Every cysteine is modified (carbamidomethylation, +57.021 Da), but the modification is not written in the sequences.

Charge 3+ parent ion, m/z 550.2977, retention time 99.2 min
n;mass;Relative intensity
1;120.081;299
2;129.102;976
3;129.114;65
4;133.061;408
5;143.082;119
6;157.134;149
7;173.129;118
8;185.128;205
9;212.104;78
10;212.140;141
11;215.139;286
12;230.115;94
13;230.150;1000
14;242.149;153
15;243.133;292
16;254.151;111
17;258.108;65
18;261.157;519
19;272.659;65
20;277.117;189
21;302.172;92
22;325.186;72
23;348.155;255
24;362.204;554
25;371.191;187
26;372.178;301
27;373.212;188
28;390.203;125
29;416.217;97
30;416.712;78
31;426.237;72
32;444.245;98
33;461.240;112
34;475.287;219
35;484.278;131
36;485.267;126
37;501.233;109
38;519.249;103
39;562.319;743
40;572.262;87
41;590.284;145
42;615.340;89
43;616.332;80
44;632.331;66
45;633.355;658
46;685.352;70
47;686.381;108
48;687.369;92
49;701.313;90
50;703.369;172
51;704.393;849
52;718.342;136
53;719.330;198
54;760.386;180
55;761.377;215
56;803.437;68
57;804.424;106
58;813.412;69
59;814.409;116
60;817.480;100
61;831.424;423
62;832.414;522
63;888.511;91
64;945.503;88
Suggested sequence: LQ[Deamidated]EIFEAIAASITKN 95%
Modified residues: deamidation on Q2; Elemental formula: C74H121N17O25; Share of listed intensity explained: 70%; Backbone bonds with an ion: 13 of 14; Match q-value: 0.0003; Organism: Dicentrarchus labrax; Order taken from the database: L1-Q2
Peak annotations: 133.061 = y1, 261.157 = y2, 362.204 = y3, 475.287 = y4, 562.319 = y5, 633.355 = y6, 704.393 = y7, 817.480 = y8, 888.511 = y9, 243.133 = b2, 372.178 = b3, 485.267 = b4, 632.331 = b5, 761.377 = b6, 832.414 = b7, 945.503 = b8, 272.659 = y5-18^2, 615.340 = y6-18, 616.332 = y6-17, 686.381 = y7-18, 687.369 = y7-17, 814.409 = b7-18, 215.139 = a2, 143.082 = int. AA, 157.134 = int. AI-28, 185.128 = int. AI, 212.104 = int. AAS-18, 212.140 = int. TK-18, 230.115 = int. AAS, 230.150 = int. TK, 277.117 = int. FE, 302.172 = int. SIT, 348.155 = int. FEA, 373.212 = int. ASIT, 390.203 = int. EIF, 461.240 = int. IFEA, 519.249 = int. Q[Deamidated]EIF, 120.081 = F immonium

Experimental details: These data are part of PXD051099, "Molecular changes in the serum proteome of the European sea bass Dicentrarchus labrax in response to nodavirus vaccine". The analysed material came from Dicentrarchus labrax. Recorded for this sample: material: blood serum. Protease for the digest: trypsin. The instrument was Orbitrap Exploris 480.